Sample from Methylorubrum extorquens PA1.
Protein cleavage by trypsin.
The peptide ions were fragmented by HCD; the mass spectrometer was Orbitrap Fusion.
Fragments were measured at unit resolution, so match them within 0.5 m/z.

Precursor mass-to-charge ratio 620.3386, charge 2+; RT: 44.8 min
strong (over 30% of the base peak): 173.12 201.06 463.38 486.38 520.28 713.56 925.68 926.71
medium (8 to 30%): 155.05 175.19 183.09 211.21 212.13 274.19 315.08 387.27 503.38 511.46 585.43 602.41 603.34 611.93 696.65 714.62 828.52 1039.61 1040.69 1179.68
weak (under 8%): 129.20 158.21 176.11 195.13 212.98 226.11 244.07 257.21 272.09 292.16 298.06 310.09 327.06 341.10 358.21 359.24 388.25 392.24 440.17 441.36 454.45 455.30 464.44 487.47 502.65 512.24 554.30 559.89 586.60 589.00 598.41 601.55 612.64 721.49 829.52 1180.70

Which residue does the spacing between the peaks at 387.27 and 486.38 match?
They sit 99.11 apart, and that matches valine (V) (residue mass 99.07).

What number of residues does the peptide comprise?
Peptide length = 11 residues.

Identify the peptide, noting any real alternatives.
- AENPDQVVLVR (prob. 99%)

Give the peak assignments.
y1-NH3	158.21
a2	173.12
y1	175.19
b2-H2O	183.09
b2	201.06
y2-NH3	257.21
y2	274.19
b3-NH3	298.06
b3	315.08
y3	387.27
y3 iso1	388.25
y8²⁺	463.38
y4	486.38
y4 iso1	487.47
y9-H2O²⁺	511.46
y9²⁺	520.28
y5	585.43
y5 iso1	586.60
y6	713.56
y6 iso1	714.62
y7	828.52
y7 iso1	829.52
y8	925.68
y8 iso1	926.71
y9	1039.61
y9 iso1	1040.69

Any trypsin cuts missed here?
No missed sites.

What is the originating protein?
Protein TolR (tolR, A0AAX3WMH1), residues 101 to 111 (not unique: other genes encoding it, 1).